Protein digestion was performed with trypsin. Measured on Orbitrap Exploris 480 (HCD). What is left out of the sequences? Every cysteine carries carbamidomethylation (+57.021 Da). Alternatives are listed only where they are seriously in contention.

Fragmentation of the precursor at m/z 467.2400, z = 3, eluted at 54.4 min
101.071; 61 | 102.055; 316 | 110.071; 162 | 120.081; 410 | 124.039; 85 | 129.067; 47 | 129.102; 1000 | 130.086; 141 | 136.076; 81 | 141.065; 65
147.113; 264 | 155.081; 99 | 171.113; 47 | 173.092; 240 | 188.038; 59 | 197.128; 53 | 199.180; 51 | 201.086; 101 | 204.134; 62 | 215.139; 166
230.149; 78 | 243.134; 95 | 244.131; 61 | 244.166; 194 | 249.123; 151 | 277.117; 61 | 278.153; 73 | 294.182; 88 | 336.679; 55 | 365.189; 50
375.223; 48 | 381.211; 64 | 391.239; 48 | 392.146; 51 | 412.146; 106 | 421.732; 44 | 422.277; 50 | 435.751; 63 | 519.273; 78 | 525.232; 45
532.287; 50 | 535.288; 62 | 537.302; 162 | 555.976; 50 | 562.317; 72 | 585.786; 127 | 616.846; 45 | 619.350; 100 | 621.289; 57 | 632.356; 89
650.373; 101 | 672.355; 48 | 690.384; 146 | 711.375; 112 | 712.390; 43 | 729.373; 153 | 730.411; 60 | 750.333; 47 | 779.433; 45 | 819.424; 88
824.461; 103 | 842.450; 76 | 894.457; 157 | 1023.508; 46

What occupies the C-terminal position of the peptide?
Lysine, i.e. K.

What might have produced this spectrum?
TKFEDELDKFK
Confidence: 99%

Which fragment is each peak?
imm. E at 102.055 | imm. F at 120.081 | y(1)-H2O at 129.102 | y(1)-NH3 at 130.086 | y(1) at 147.113 | b(2) at 230.149 | y(2) at 294.182 | y(6)-H2O^2+ at 381.211 | internal FED at 392.146 | y(3) at 422.277 | y(4) at 537.302 | y(9)^2+ at 585.786 | b(5) at 621.289 | b(6) at 750.333 | y(6) at 779.433 | y(7) at 894.457 | y(8) at 1023.508

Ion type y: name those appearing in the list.
y1, y2, y3, y4, y6, y7, y8 and y9.

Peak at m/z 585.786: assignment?
At m/z 585.786 the ion is y(9)^2+, which denotes the last 9 residues (FEDELDKFK), charge 2+.

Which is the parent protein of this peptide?
Amidophosphoribosyltransferase (DW712_15360, A0A414L781, Bacteroides intestinalis), residues 58 to 68; number of other genes with the same peptide: 4.

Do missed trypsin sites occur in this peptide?
The count is 2, after K2 and K9.